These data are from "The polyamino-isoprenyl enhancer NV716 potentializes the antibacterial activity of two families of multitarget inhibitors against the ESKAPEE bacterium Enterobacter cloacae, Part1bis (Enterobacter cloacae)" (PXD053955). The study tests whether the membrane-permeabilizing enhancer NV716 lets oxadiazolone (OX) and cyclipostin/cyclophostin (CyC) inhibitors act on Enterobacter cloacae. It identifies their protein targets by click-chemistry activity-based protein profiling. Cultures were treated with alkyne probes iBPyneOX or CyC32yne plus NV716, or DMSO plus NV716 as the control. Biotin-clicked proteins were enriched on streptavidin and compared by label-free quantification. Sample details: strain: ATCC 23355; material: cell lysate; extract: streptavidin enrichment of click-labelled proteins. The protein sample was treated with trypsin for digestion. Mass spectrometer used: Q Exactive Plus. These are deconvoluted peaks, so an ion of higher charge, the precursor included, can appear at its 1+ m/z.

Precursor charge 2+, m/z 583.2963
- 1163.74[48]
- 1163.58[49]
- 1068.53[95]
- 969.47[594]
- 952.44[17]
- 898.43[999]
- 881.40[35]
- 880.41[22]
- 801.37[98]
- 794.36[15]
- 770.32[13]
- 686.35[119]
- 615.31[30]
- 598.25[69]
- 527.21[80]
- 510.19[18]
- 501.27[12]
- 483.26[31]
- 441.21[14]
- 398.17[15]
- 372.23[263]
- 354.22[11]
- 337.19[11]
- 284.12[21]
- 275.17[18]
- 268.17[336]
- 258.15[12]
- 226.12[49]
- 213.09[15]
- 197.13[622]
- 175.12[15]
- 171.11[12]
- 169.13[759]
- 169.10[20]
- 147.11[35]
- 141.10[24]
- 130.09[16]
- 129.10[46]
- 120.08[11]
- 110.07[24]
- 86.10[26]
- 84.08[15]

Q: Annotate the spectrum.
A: y1 +K at 147.11, y2 +Q at 275.17, y3 +P at 372.23, y4 +E at 501.27, y5 +N at 615.31, y6 +A at 686.35, y7 +D at 801.37, y8 +P at 898.43, y9 +A at 969.47, y10 +V at 1068.53, b2 +PV at 197.13, b3 +A at 268.17, b8 at 794.36, y1-H2O at 129.10, y1-NH3 at 130.09, y2-NH3 at 258.15, y3-H2O at 354.22, y4-H2O at 483.26, y8-H2O at 880.41, y8-NH3 at 881.40, y8-NH3++ at 441.21, y9-NH3 at 952.44, a2 at 169.13, int. AP-CO at 141.10, int. AP at 169.10, int. VA at 171.11, int. PD at 213.09, int. PQ at 226.12, int. APD at 284.12, int. PDAN at 398.17, int. PDANE at 527.21, Imm-K-NH3 at 84.08

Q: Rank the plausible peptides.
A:
1. PVAPDANEPQK	very high

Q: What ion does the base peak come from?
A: m/z 898.43, ion y8, the last 8 residues (PDANEPQK), charge 1+.

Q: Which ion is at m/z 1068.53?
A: That peak, m/z 1068.53, is y10: the last 10 residues (VAPDANEPQK), charge 1+.

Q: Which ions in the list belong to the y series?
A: y1, y2, y3, y4, y5, y6, y7, y8, y9 and y10.